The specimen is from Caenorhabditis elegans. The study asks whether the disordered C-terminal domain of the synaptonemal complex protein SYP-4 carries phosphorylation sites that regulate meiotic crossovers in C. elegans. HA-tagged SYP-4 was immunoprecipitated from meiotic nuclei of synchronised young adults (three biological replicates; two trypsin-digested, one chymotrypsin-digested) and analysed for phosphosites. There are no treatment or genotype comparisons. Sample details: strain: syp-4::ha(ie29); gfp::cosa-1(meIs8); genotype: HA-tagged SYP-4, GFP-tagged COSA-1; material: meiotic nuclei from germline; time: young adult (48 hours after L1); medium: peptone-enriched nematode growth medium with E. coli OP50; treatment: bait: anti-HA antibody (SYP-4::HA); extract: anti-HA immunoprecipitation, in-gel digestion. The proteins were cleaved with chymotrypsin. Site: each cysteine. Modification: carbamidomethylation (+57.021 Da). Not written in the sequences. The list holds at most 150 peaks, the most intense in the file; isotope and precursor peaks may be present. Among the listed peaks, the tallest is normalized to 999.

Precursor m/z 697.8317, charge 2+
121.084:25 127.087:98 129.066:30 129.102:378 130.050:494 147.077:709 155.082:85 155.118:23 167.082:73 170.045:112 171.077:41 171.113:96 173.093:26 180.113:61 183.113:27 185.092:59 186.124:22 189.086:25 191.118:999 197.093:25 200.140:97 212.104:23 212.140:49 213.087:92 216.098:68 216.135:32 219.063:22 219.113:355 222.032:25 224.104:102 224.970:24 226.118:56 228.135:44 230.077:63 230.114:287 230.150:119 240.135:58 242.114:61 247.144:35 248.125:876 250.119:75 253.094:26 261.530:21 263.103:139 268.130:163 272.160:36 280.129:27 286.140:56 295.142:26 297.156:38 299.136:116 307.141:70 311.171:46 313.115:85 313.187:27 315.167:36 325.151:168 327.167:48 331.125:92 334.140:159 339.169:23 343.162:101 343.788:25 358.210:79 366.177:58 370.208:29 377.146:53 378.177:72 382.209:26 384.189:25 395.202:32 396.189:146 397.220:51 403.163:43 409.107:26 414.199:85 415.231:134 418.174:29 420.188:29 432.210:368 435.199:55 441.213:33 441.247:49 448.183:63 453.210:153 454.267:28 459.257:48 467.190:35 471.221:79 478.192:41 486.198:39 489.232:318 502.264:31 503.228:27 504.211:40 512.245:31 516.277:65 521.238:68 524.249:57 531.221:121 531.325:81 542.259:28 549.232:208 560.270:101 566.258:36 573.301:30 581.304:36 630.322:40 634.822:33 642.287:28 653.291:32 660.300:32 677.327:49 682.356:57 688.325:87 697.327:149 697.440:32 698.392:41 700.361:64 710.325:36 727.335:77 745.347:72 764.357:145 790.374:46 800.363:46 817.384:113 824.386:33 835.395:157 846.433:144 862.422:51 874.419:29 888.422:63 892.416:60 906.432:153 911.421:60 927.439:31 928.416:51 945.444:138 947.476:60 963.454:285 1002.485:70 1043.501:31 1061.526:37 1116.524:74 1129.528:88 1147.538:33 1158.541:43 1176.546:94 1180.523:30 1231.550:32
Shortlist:
1. AFDNTKSAAGPSTQ | confident
Modifications: none | Chemical formula: C58H91N17O23 | Calculated monoisotopic mass: 1393.6474 Da | Precursor error: +1.1 ppm | Bonds covered: 11 of 13 | Organism: Caenorhabditis elegans | Peptide ends: one end was not made by the enzyme | Residues whose order the peaks leave open: A1-F2, P11-S12
Annotated peaks: 147.077 is y1; 248.125 is y2; 432.210 is y4; 489.232 is y5; 560.270 is y6; 846.433 is y9; 947.476 is y10; 1061.526 is y11; 1176.546 is y12; 219.113 is b2; 334.140 is b3; 448.183 is b4; 549.232 is b5; 677.327 is b6; 764.357 is b7; 835.395 is b8; 906.432 is b9; 963.454 is b10; 1147.538 is b12; 129.066 is y1-H2O; 130.050 is y1-NH3; 230.114 is y2-H2O; 414.199 is y4-H2O; 471.221 is y5-H2O; 542.259 is y6-H2O; 1158.541 is y12-H2O; 531.221 is b5-H2O; 660.300 is b6-NH3; 817.384 is b8-H2O; 888.422 is b9-H2O; 945.444 is b10-H2O; 1129.528 is b12-H2O; 1231.550 is b13-NH3; 191.118 is a2; 420.188 is a4; 521.238 is a5; 127.087 is internal-GP-CO; 155.082 is internal-GP; 167.082 is internal-PS-H2O; 171.077 is internal-ST-H2O; 185.092 is internal-PS; 189.086 is internal-ST; 212.140 is internal-TK-H2O; 216.098 is internal-NT; 216.135 is internal-KS; 224.104 is internal-GPS-H2O; 226.118 is internal-AGP; 230.077 is internal-DN; 230.150 is internal-TK; 242.114 is internal-GPS; 263.103 is internal-FD; 268.130 is internal-PST-H2O; 286.140 is internal-PST; 297.156 is internal-AAGP; 313.115 is internal-DNT-H2O; 331.125 is internal-DNT; 343.162 is internal-GPST; 358.210 is internal-KSAA; 377.146 is internal-FDN; 478.192 is internal-FDNT